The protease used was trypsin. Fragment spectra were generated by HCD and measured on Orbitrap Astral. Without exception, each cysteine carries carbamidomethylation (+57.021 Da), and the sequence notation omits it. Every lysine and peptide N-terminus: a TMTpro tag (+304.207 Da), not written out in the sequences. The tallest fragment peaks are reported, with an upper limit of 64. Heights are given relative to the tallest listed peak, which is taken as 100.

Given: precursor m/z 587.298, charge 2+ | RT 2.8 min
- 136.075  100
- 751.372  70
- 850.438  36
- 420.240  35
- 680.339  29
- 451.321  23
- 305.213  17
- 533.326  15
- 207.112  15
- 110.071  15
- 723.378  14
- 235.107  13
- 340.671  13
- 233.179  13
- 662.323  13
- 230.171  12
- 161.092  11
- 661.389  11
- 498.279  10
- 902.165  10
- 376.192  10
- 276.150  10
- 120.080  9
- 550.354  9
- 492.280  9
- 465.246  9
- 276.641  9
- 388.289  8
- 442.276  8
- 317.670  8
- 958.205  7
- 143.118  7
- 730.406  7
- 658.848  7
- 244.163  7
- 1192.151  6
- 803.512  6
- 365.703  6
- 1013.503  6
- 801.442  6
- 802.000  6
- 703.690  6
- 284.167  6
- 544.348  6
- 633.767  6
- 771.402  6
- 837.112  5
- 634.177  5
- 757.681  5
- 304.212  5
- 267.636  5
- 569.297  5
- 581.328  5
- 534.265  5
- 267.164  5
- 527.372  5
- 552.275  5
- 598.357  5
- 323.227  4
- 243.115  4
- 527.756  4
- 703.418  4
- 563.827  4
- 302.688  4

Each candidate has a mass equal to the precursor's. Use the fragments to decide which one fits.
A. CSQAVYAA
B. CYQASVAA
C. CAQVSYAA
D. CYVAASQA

Select A (CSQAVYAA). Counting the matched b and y ions gives 7 for A, 3 for B, 4 for C and 1 for D.

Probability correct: 99%
Ion assignments: imm. Y = 136.08, y2 = 161.09, tag ion = 305.21, b1 = 465.25, b2-18 = 534.27, b2 = 552.28, b3-18 = 662.32, b3 = 680.34, a4 = 723.38, b4 = 751.37, b5 = 850.44, b6 = 1013.50